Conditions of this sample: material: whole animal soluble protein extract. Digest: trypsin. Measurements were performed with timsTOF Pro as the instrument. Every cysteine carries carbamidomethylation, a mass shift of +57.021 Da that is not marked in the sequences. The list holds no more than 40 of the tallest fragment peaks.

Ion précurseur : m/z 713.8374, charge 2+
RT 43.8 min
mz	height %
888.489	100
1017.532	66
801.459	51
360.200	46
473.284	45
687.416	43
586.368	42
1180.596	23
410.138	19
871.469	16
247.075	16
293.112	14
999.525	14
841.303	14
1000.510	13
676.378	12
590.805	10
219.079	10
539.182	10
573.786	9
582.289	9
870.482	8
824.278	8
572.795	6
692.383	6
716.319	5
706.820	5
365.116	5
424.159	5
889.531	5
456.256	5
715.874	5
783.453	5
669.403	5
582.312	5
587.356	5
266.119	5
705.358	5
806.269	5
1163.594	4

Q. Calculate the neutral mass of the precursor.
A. Applying (m/z − 1.00728) × 2 yields 1425.660 Da.

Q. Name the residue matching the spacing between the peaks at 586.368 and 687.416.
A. Between the peaks lies a gap of 101.048, matching threonine (T), for which the residue mass is 101.048.

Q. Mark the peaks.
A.
| m/z | ion |
|---|---|
| 360.20 | y3 +GQR |
| 473.28 | y4 +I |
| 586.37 | y5 +I |
| 687.42 | y6 +T |
| 801.46 | y7 +N |
| 888.49 | y8 +S |
| 1017.53 | y9 +E |
| 1180.60 | y10 +Y |
| 590.81 | y10^2 |
| 247.08 | b2 +DM |
| 410.14 | b3 +Y |
| 539.18 | b4 +E |
| 841.30 | b7 +SNT |
| 456.26 | y4-NH3 |
| 669.40 | y6-H2O |
| 783.45 | y7-H2O |
| 870.48 | y8-H2O |
| 871.47 | y8-NH3 |
| 999.53 | y9-H2O |
| 1000.51 | y9-NH3 |
| 582.29 | y10-NH3^2 |
| 824.28 | b7-NH3 |
| 219.08 | a2 |
| 293.11 | internal-YE |

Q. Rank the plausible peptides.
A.
1) DMYESNTIIGQR 0.99

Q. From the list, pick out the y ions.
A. y3, y4, y5, y6, y7, y8, y9 and y10.

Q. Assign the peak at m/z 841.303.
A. Peak at m/z 841.303, assigned b7: the first 7 residues (DMYESNT), charge 1+.

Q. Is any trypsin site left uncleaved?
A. No, none.